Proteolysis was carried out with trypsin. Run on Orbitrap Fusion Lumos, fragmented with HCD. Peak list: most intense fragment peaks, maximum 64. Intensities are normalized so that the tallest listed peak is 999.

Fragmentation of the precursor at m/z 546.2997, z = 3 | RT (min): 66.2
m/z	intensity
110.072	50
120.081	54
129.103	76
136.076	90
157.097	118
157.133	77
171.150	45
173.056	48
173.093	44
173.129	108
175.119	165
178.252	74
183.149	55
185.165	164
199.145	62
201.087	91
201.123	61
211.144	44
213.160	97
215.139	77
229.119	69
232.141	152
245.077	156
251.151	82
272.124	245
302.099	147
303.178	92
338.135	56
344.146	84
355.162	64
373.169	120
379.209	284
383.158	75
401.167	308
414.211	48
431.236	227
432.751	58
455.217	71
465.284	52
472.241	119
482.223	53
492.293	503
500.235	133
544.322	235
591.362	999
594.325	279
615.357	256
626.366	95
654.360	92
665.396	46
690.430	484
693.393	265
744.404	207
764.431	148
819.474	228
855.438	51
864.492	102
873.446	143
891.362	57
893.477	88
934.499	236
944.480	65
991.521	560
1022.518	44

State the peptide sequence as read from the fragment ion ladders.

The precursor's neutral mass is 1635.877 Da, given m/z 546.2997 and charge 3+.

In the y series, reading runs from the C-terminus and begins at water plus a proton (19.018):
y1 175.119: +156.101 = R
y2 303.178: +128.059 = Q
y3 431.236: +128.058 = Q
y4 544.322: +113.086 = L/I
y5 615.357: +71.035 = A
y6 744.404: +129.047 = E
y7 873.446: +129.042 = E
y8 944.480: +71.034 = A
MH+ minus the last y ion: 692.40 = an unassigned stretch

Here is the b series, read from the N-terminus and starting from a proton (1.007):
b2 251.151: +250.144 = a mass that would fit H + L/I
b4 465.284: +214.133 = a mass that would fit L/I + T
b5 594.325: +129.041 = E
b6 693.393: +99.068 = V
b7 764.431: +71.038 = A
b8 893.477: +129.046 = E
b9 1022.518: +129.041 = E

These steps get as far as [gap 250.144][gap 214.133]EVAEEALQQR, leaving the gaps open. L = Leu or Ile.

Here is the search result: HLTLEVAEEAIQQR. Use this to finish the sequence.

250.144 Da is HL, whose residues add up to 250.143.
214.133 Da is TL, whose residues add up to 214.132.
Calculated mass 1635.858 Da; observed 1635.877 Da.

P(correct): 90%
Annotated peaks:
110.072,imm(H)
175.119,y1
251.151,b2
303.178,y2
401.167,internal-AEEA
414.211,y3-NH3
431.236,y3
465.284,b4
544.322,y4
594.325,b5
615.357,y5
665.396,a6
693.393,b6
744.404,y6
764.431,b7
855.438,y7-H2O
873.446,y7
893.477,b8
944.480,y8
1022.518,b9